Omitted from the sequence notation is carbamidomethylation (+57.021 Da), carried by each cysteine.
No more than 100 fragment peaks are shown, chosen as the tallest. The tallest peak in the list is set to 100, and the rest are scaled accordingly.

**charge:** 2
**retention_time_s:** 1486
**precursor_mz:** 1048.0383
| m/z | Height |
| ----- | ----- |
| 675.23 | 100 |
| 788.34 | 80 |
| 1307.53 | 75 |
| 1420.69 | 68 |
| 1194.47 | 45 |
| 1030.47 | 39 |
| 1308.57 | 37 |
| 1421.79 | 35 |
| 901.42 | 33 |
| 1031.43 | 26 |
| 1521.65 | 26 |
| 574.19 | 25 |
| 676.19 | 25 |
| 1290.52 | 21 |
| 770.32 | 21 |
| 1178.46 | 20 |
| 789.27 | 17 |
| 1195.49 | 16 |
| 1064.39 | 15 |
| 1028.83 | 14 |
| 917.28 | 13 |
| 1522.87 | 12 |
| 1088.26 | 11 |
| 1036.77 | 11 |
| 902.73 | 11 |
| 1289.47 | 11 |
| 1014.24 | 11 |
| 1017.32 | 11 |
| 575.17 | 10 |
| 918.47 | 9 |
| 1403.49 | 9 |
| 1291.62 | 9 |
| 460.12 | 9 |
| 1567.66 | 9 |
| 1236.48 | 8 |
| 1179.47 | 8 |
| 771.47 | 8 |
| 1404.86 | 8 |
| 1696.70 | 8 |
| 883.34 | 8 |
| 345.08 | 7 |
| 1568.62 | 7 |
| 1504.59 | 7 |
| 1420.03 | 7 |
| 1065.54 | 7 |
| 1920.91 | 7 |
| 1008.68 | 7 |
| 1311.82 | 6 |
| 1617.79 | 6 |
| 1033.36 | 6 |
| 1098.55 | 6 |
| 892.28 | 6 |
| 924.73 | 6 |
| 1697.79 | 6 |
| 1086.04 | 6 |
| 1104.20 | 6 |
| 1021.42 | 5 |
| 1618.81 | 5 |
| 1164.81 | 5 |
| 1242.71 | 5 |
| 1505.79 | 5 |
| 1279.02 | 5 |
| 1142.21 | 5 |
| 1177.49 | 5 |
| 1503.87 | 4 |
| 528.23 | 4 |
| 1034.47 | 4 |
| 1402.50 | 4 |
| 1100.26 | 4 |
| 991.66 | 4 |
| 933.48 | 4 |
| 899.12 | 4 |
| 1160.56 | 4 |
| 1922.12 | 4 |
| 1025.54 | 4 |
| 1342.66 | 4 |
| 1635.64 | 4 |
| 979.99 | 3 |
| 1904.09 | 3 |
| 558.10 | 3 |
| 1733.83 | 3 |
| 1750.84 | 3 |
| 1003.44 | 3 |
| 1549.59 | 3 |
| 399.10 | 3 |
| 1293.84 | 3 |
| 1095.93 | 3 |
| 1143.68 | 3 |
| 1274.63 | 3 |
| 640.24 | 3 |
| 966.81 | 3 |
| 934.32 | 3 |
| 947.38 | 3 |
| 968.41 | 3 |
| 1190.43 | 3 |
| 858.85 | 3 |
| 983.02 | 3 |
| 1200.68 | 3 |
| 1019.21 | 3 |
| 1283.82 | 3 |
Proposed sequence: DLAVEFIENYLLTNDGLR
Reliability: almost certain
PTMs: none; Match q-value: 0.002; Protein match: Maltodextrin-binding protein (malE, K7SUD6); Location: 310-327; Measured neutral mass: 2094.062 Da
Peaks accounted for: {"y3": 345.08, "b4": 399.10, "y4": 460.12, "b5": 528.23, "y5": 574.19, "y5 isotope": 575.17, "y6 or b6": 675.23, "b7-H2O or y7-H2O": 770.32, "y7 or b7": 788.34, "y8-H2O": 883.34, "y8": 901.42, "b8": 917.28, "b8 isotope": 918.47, "a9": 1003.44, "b9": 1031.43, "y9": 1064.39, "y9 isotope": 1065.54, "y10-H2O": 1160.56, "b10-NH3": 1177.49, "y10": 1178.46, "y10 isotope": 1179.47, "b10": 1194.47, "b10 isotope": 1195.49, "b11-H2O or y11-H2O": 1289.47, "b11-NH3 or y11-NH3": 1290.52, "y11": 1307.53, "y11 isotope": 1308.57, "y12": 1420.69, "y12 isotope": 1421.79, "b13-NH3": 1504.59, "b13-NH3 isotope": 1505.79, "b13": 1521.65, "y13": 1567.66, "y13 isotope": 1568.62, "b14-H2O": 1617.79, "b14": 1635.64, "y14": 1696.70, "y14 isotope": 1697.79, "b15-NH3": 1733.83, "b15": 1750.84, "b17": 1920.91}

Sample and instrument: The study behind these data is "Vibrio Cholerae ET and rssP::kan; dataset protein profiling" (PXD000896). Species of origin: Vibrio cholerae. Sample conditions: strain: N16961 (El Tor O1); material: culture supernatant; genotype: rssP::kan (rhombosortase VC1981 insertion mutant); medium: LB broth; fraction: gel segment 10. Enzymatic digestion was performed using trypsin. The mass spectrometer used for acquisition was LTQ Orbitrap Velos. Low-resolution MS/MS; allow 0.5 m/z on fragment masses.